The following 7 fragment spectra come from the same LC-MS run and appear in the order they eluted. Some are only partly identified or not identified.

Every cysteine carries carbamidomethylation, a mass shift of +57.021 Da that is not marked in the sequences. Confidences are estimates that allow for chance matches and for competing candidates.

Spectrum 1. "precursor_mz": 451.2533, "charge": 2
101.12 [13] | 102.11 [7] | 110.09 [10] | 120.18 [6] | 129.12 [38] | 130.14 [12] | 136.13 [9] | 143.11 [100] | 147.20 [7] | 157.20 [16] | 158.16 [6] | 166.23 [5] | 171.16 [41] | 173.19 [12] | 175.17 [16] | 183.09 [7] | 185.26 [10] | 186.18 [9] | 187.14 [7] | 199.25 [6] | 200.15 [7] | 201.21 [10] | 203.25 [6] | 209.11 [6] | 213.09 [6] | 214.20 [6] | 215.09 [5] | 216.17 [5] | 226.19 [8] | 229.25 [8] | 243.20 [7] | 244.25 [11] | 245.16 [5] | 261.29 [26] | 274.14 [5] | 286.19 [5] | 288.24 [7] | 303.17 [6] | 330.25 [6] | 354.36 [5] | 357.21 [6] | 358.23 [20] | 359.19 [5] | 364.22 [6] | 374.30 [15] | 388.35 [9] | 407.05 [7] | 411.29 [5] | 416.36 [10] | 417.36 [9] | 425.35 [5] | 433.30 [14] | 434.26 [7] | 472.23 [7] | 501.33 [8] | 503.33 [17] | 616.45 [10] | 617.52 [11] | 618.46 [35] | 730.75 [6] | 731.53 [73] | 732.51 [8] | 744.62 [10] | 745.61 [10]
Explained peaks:
ion	m/z
y1	147.20
y2	261.29
y3	374.30
y4	503.33
y5	618.46
y6	731.53
b2	171.16
y1-H2O	129.12
y2-NH3	244.25
a2	143.11
y6 M+1	732.51
Candidates, best first: {"AVLDELNK": "98%"}

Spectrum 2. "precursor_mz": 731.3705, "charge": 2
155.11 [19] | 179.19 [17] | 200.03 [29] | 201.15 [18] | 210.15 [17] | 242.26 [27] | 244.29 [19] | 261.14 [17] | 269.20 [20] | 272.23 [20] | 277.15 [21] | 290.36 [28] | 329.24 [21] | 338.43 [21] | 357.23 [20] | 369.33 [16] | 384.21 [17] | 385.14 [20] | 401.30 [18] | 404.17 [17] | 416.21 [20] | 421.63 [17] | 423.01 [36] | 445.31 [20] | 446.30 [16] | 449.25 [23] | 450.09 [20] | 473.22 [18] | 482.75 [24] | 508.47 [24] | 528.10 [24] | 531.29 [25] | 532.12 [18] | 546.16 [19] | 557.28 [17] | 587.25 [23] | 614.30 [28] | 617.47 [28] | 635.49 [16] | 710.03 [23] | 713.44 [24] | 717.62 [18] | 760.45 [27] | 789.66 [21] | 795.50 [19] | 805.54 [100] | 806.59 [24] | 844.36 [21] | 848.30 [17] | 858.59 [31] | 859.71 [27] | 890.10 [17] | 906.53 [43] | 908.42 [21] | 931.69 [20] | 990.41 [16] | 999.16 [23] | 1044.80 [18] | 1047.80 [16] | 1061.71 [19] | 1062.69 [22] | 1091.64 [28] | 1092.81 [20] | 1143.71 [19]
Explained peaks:
ion	m/z
y4	508.47
y7	805.54
y8	906.53
y10	1091.64
b3	242.26
y7 M+1	806.59
y10 M+1	1092.81
Candidates, best first: {"ALGEGQTPAEYAVR": "60%"}

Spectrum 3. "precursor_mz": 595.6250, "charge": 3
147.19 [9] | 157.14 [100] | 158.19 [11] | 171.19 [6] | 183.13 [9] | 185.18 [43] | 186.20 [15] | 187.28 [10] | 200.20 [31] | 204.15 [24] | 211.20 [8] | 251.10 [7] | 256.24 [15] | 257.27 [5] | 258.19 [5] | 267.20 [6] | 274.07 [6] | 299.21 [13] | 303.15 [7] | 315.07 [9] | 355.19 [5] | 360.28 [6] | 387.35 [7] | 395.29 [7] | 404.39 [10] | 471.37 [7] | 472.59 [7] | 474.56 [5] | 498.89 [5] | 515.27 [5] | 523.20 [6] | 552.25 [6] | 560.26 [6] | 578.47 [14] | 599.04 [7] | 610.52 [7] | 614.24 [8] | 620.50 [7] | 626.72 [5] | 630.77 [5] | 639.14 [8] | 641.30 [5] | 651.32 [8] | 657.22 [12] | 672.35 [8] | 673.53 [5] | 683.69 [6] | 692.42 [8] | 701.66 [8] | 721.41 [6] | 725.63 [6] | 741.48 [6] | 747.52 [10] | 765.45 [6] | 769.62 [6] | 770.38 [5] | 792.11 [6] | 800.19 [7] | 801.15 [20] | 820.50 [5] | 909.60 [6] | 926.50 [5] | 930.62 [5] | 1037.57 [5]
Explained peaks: none
Candidates, best first: none found

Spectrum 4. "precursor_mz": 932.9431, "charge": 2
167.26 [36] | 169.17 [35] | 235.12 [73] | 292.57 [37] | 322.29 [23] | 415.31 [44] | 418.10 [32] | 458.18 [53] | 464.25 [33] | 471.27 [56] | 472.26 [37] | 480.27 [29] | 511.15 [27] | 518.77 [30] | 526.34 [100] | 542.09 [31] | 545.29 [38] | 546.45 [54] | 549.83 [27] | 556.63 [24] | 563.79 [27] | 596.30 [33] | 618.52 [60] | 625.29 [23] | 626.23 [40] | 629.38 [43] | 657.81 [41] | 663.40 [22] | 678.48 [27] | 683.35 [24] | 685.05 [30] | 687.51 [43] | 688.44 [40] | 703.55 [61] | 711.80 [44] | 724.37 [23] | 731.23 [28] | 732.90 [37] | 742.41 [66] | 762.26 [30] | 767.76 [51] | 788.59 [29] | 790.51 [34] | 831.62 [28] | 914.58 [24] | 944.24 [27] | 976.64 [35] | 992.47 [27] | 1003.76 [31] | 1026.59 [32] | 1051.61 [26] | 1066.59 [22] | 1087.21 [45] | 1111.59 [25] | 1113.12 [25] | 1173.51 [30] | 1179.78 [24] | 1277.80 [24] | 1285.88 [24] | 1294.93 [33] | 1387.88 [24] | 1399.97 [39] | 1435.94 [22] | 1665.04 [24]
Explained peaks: none
Candidates, best first: unknown

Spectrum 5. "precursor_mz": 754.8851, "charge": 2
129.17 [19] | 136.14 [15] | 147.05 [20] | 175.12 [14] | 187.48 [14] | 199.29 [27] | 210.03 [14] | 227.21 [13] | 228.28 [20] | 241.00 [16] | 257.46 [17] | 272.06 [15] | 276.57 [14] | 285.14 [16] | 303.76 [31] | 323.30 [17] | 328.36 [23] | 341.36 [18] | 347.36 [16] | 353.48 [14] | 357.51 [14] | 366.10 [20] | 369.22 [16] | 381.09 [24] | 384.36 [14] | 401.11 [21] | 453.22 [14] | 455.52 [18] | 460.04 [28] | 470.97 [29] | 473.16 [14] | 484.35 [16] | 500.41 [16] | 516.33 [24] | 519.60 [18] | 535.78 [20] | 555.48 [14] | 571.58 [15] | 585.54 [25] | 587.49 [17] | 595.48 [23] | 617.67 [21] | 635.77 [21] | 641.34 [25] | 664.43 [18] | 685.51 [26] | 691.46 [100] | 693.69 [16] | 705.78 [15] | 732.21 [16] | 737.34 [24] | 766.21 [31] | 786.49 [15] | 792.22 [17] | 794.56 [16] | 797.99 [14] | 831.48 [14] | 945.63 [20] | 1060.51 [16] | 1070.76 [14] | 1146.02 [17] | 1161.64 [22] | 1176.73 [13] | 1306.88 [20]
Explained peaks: none
Candidates, best first: unassigned

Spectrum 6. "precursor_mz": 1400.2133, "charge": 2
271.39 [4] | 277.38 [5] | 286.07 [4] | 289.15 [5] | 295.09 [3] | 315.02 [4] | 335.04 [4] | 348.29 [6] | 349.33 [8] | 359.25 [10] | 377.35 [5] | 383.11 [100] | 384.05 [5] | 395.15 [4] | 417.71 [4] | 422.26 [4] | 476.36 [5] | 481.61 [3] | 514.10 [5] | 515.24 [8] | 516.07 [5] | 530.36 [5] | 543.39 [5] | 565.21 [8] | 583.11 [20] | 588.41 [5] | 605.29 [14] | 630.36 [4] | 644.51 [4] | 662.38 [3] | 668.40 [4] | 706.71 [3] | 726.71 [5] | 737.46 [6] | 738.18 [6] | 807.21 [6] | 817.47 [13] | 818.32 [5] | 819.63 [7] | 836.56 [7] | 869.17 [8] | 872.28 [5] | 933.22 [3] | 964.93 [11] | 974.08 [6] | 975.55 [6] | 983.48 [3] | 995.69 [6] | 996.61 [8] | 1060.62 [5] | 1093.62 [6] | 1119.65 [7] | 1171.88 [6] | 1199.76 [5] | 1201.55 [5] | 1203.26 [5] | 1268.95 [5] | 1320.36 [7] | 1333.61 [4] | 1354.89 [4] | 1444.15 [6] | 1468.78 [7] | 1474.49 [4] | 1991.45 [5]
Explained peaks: none
Candidates, best first: no confident match

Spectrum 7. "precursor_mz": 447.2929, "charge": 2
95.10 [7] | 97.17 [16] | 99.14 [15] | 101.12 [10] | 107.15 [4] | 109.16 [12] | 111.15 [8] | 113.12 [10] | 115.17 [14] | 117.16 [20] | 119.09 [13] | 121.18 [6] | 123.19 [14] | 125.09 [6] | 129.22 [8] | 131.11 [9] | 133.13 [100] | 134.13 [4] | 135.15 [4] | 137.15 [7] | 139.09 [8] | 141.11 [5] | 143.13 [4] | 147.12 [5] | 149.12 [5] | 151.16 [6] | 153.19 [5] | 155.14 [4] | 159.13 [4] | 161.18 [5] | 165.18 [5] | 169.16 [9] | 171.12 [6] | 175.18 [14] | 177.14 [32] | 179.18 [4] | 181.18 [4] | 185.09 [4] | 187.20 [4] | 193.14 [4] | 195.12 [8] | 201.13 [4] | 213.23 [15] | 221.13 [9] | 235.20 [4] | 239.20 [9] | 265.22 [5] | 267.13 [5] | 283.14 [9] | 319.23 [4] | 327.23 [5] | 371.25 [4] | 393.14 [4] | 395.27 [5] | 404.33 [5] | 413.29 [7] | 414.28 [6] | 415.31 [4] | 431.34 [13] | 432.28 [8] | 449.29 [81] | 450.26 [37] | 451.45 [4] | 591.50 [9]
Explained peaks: none
Candidates, best first: no peptide assigned

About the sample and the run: Digested with trypsin. The experiment used HCD for fragmentation. The fragment scans are low resolution (about ±0.5 m/z).